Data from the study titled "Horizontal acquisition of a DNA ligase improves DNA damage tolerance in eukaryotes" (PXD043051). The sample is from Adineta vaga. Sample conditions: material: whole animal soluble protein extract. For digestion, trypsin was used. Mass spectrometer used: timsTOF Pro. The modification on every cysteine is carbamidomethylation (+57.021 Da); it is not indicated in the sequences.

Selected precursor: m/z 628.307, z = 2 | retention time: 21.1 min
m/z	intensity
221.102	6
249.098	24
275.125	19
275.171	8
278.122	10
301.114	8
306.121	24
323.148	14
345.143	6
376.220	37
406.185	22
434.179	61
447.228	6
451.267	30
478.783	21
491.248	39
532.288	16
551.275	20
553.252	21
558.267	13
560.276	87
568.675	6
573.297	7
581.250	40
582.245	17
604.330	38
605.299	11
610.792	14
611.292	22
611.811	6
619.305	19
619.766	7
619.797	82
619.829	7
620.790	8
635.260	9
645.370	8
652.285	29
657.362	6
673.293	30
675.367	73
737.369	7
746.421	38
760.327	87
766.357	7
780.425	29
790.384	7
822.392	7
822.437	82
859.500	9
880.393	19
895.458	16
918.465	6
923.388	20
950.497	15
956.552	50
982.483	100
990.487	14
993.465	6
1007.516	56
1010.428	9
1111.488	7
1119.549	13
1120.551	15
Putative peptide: (pyro)-EHGQFALDTGAK 0.75; alternatively something else 0.25
Observed mass: 1254.599 Da
Ion assignments:
221.102	6	a2
249.098	24	b2
275.125	19	?
275.171	8	y3
278.122	10	a3
301.114	8	?
306.121	24	b3
323.148	14	int. HGQ
345.143	6	int. DTGA
376.220	37	y4
406.185	22	a4
434.179	61	b4
447.228	6	int. FALD
451.267	30	?
478.783	21	?
491.248	39	y5
532.288	16	?
551.275	20	?
553.252	21	a5
558.267	13	?
560.276	87	?
568.675	6	?
573.297	7	?
581.250	40	b5
582.245	17	?
604.330	38	y6
605.299	11	?
610.792	14	?
611.292	22	?
611.811	6	?
619.305	19	p-H2O++
619.766	7	?
619.797	82	p-NH3++
619.829	7	?
620.790	8	?
635.260	9	b6-NH3
645.370	8	?
652.285	29	b6
657.362	6	y7-H2O
673.293	30	?
675.367	73	y7
737.369	7	?
746.421	38	?
760.327	87	?
766.357	7	?
780.425	29	?
790.384	7	?
822.392	7	?
822.437	82	y8
859.500	9	?
880.393	19	b8
895.458	16	?
918.465	6	?
923.388	20	?
950.497	15	y9
956.552	50	?
982.483	100	?
990.487	14	y10-NH3
993.465	6	?
1007.516	56	y10
1010.428	9	?
1111.488	7	?
1119.549	13	?
1120.551	15	?